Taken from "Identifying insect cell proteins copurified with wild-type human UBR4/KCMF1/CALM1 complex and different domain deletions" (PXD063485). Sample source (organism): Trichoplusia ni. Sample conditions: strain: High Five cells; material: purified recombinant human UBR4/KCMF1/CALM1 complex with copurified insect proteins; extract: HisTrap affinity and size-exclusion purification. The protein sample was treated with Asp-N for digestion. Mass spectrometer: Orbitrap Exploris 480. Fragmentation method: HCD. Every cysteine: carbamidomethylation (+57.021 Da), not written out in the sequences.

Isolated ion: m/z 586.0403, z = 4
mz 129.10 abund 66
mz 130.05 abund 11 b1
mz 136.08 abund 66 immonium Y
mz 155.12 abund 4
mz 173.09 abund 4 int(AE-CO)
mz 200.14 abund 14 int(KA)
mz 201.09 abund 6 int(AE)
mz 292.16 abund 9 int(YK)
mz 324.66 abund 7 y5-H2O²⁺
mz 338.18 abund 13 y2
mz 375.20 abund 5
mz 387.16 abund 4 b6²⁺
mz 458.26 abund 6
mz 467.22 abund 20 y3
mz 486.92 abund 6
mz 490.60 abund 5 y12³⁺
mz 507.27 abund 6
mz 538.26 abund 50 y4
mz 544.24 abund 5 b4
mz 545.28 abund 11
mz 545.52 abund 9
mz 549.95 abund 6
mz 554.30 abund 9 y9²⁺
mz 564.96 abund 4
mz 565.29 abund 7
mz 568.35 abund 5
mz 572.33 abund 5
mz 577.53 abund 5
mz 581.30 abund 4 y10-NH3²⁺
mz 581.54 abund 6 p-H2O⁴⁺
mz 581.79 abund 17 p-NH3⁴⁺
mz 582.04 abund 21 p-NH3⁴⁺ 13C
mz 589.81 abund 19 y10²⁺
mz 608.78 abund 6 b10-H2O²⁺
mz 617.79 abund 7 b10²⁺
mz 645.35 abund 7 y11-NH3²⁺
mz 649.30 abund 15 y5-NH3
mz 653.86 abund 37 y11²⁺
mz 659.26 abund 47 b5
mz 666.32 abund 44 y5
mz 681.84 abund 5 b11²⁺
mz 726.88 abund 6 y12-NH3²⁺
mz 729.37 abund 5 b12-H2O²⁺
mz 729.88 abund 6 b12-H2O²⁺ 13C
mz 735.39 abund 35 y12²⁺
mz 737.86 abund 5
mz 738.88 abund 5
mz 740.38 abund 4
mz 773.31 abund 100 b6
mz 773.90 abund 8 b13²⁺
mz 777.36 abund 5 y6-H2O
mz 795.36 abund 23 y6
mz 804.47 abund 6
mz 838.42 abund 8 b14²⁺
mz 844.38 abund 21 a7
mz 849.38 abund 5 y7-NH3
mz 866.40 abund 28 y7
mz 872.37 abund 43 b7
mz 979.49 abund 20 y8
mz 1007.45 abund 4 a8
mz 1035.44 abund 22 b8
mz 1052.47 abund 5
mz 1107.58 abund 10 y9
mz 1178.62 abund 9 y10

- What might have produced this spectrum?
  - [Acetyl]-SEREDNVYKAKLAEQAERY | 99%

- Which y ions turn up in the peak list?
  y2, y3, y4, y5, y6, y7, y8, y9, y10, y11 and y12.

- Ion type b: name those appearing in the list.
  b1, b4, b5, b6, b7, b8, b10, b11, b13 and b14.

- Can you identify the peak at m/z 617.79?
  m/z 617.79: b10²⁺, the first 10 residues (SEREDNVYKA), charge 2+.

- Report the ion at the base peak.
  You are looking at b6 at m/z 773.31, which corresponds to the first 6 residues (SEREDN), charge 1+.